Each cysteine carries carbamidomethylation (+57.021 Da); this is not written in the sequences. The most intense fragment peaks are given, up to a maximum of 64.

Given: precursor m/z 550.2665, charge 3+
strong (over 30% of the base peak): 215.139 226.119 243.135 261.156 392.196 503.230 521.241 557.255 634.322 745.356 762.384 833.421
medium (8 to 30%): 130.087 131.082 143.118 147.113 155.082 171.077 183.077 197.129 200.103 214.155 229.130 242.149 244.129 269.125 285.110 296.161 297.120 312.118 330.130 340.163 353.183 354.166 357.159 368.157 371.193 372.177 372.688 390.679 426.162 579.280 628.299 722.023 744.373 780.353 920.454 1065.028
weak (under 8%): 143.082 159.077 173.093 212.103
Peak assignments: a2 at 215.139 | y6-NH3 at 745.356 | b2 at 243.135 | y5 at 634.322 | y2 at 261.156 | y4 at 521.241 | y7 at 833.421 | y3 at 392.196 | y6 at 762.384 | y4-H2O at 503.230 | b6 at 557.255 | b3 at 372.177 | y8 at 920.454 | int QIE-H2O at 353.183 | b3-H2O at 354.166 | y6-H2O at 744.373 | b7 at 628.299 | y1 at 147.113 | int QIE at 371.193 | y2-NH3 at 244.129 | int AQ at 200.103 | y6-H2O^2 at 372.688 | int EEA-H2O at 312.118 | int AT-H2O at 155.082 | y2^2 at 131.082 | int EEA at 330.130 | int QI at 242.149 | y1-NH3 at 130.087 | int QI-CO at 214.155 | int AT at 173.093 | int SA at 159.077
Best candidate: LEEAGGATSAQIEMNK [0.99]
Modifications: none | Formula: C67H113N19O27S | Calculated monoisotopic mass: 1647.7774 Da | Error: +0.2 ppm | Matched intensity: 75% | Cleavages seen: 12 of 15 | Neutral mass: 1647.778 Da | Order not shown by the fragments: L1-E2, A4-G6

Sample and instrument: Source species: Mus musculus. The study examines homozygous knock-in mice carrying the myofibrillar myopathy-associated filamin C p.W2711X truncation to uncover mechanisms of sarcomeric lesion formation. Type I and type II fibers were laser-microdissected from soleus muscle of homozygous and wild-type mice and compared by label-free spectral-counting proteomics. Sample conditions: material: soleus muscle fiber sarcoplasm, laser-microdissected; extract: tryptic digest. The digesting enzyme was trypsin. The data come from Q Exactive.